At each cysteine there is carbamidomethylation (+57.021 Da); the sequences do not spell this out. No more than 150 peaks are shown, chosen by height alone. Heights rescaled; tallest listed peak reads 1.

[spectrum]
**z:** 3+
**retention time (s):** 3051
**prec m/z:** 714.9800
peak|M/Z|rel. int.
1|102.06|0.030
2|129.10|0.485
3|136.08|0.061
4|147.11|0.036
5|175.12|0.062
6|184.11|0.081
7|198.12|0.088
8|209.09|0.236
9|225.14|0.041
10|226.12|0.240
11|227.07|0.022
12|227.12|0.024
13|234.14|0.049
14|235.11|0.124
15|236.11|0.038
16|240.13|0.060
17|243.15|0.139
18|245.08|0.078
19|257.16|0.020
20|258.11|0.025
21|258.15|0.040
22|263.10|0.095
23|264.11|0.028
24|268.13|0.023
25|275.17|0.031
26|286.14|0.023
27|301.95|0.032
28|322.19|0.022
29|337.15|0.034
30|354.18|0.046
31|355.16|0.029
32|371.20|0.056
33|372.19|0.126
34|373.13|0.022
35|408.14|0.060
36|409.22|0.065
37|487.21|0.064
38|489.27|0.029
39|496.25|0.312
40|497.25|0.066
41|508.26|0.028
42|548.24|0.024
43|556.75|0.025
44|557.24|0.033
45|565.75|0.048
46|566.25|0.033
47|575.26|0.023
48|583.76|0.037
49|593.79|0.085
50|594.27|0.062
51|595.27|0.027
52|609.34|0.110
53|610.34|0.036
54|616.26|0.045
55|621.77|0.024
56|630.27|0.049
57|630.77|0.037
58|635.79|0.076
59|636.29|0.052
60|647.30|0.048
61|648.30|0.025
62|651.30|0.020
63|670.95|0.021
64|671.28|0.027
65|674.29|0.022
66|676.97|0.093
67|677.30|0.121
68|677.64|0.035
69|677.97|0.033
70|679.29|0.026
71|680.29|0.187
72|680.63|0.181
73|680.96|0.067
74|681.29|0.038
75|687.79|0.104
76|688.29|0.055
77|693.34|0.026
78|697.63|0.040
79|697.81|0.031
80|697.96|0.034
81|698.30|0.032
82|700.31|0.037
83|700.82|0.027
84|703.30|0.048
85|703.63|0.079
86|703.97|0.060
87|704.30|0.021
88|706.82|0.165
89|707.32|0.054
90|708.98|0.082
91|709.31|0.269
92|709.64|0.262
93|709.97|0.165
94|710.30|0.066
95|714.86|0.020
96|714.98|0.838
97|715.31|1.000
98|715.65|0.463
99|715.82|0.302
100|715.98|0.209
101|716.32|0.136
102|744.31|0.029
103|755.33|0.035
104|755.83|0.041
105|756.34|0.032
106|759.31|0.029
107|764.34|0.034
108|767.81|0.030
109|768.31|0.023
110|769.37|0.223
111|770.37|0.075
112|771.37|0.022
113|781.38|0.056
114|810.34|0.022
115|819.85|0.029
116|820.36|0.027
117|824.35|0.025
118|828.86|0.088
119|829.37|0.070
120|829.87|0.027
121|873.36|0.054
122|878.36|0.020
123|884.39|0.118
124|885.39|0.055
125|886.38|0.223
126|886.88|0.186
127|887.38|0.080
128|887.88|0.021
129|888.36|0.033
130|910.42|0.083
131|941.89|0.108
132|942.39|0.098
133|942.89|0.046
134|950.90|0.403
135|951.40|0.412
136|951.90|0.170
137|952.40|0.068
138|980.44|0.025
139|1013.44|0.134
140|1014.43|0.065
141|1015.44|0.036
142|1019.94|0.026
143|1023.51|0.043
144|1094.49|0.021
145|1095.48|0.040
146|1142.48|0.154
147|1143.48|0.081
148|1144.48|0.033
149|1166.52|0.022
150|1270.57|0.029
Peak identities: 102.06 = E immonium | 175.12 = y(1) | 225.14 = b(2)-H2O | 226.12 = b(2)-NH3 | 227.12 = b(2)-NH3 iso1 | 235.11 = b(4)-H2O^2+ | 240.13 = internal KE-H2O | 243.15 = b(2) | 258.11 = internal EQ | 258.15 = internal KE | 322.19 = y(2) | 354.18 = b(3)-H2O | 355.16 = b(3)-NH3 | 372.19 = b(3) | 373.13 = internal DEQ | 409.22 = y(3) | 487.21 = b(4) | 496.25 = y(4) | 497.25 = y(4) iso1 | 556.75 = b(9)-H2O^2+ | 557.24 = b(9)-NH3^2+ | 565.75 = b(9)^2+ | 566.25 = b(9)^2+ iso1 | 609.34 = y(5) | 610.34 = y(5) iso1 | 616.26 = b(5) | 621.77 = b(10)-NH3^2+ | 630.27 = b(10)^2+ | 630.77 = b(10)^2+ iso1 | 635.79 = y(10)^2+ | 636.29 = y(10)^2+ iso1 | 676.97 = y(16)^3+ | 677.30 = y(16)^3+ iso1 | 677.64 = y(16)^3+ iso2 | 677.97 = y(16)^3+ iso3 | 687.79 = b(11)^2+ | 688.29 = b(11)^2+ iso1 | 700.31 = y(11)^2+ | 708.98 = precursor-H2O^3+ | 709.31 = precursor-NH3^3+ | 709.64 = precursor-NH3^3+ iso1 | 709.97 = precursor-NH3^3+ iso2 | 710.30 = precursor-NH3^3+ iso3 | 714.98 = precursor^3+ | 715.31 = precursor^3+ iso1 | 715.65 = precursor^3+ iso2 | 715.98 = precursor^3+ iso3 | 716.32 = a(6) | 744.31 = b(6) | 755.33 = y(12)-H2O^2+ | 755.83 = y(12)-NH3^2+ | 756.34 = y(12)-NH3^2+ iso1 | 764.34 = y(12)^2+ | 767.81 = b(12)^2+ | 768.31 = b(12)^2+ iso1 | 769.37 = y(6) | 770.37 = y(6) iso1 | 771.37 = y(6) iso2 | 819.85 = y(13)-H2O^2+ | 820.36 = y(13)-H2O^2+ iso1 | 824.35 = b(13)^2+ | 828.86 = y(13)^2+ | 829.37 = y(13)^2+ iso1 | 829.87 = y(13)^2+ iso2 | 873.36 = b(7) | 884.39 = y(7) | 885.39 = y(7) iso1 | 886.38 = y(14)^2+ | 886.88 = y(14)^2+ iso1 | 887.38 = y(14)^2+ iso2 | 887.88 = y(14)^2+ iso3 | 941.89 = y(15)-H2O^2+ | 942.39 = y(15)-H2O^2+ iso1 | 950.90 = y(15)^2+ | 951.40 = y(15)^2+ iso1 | 951.90 = y(15)^2+ iso2 | 952.40 = y(15)^2+ iso3 | 1013.44 = y(8) | 1014.43 = y(8) iso1 | 1015.44 = y(8) iso2 | 1142.48 = y(9) | 1143.48 = y(9) iso1 | 1144.48 = y(9) iso2 | 1270.57 = y(10)
ID: NKEDEQEKEEDCISSFR
Chance of being right: 99%
Formula: C86H135N25O37S; Calculated mass: 2141.9171 Da; Explained intensity: 70%; Bonds covered: 16 of 16
Further peaks fit a co-eluting peptide: EDYLECLHHSK, 2+, precursor 715.82. Ions: 147.11 = y(1) | 234.14 = y(2) | 245.08 = b(2) | 371.20 = y(3) | 408.14 = b(3) | 508.26 = y(4) | 781.38 = y(6) | 910.42 = y(7) | 1023.51 = y(8)

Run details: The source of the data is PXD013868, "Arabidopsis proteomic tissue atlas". Species of origin: Arabidopsis thaliana. Peptides were generated by digestion with trypsin. Acquisition details: instrument Q Exactive HF, fragmentation HCD.